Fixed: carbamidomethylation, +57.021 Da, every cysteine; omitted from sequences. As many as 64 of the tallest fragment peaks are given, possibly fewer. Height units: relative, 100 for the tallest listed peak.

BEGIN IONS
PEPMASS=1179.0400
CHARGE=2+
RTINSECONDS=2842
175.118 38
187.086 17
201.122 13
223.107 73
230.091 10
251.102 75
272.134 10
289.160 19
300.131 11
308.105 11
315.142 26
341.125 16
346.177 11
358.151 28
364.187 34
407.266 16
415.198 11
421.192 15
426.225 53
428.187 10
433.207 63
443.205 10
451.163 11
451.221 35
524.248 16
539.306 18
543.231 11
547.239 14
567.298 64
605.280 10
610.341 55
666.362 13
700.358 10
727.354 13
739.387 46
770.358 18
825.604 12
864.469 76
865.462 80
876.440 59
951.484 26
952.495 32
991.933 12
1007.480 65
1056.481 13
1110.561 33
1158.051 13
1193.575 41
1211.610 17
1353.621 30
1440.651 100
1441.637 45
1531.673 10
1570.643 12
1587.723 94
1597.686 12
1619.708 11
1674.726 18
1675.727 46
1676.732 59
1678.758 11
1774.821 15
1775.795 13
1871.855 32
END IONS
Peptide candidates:
1) [Carbamyl]-WQQGNIFSCSVMHEALHNR | confident
Elemental formula: C100H149N33O30S2; Calculated mass: 2356.0590 Da; Share of listed intensity explained: 41%; Bond coverage: 16 of 18; Protein: Immunoglobulin heavy constant gamma 3 (IGHG3, P01860); Location: 347-365; Species: Homo sapiens; Precursor neutral mass: 2356.065 Da; Residues whose order the peaks leave open: N5-I6, S10-V11
Matched peaks: 175.118 = y1 | 230.091 = b1 | 272.134 = y2-17 | 289.160 = y2 | 300.131 = internal QGN | 341.125 = b2-17 | 358.151 = b2 | 426.225 = y3 | 428.187 = internal QQGN | 539.306 = y4 | 543.231 = b4 | 610.341 = y5 | 739.387 = y6 | 770.358 = b6 | 876.440 = y7 | 991.933 = y17-17^2 | 1007.480 = y8 | 1193.575 = y10 | 1353.621 = y11 | 1440.651 = y12 | 1587.723 = y13 | 1871.855 = y16

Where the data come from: The biological source of the sample is Homo sapiens. Sample conditions: material: lung tissue; clinical group: adjacent non-tumor lung; method: label-free LC-MS/MS, Q Exactive, basic reversed-phase fractionation; fraction: bRPLC fraction 12. The protease used was trypsin. The data were collected using HCD fragmentation.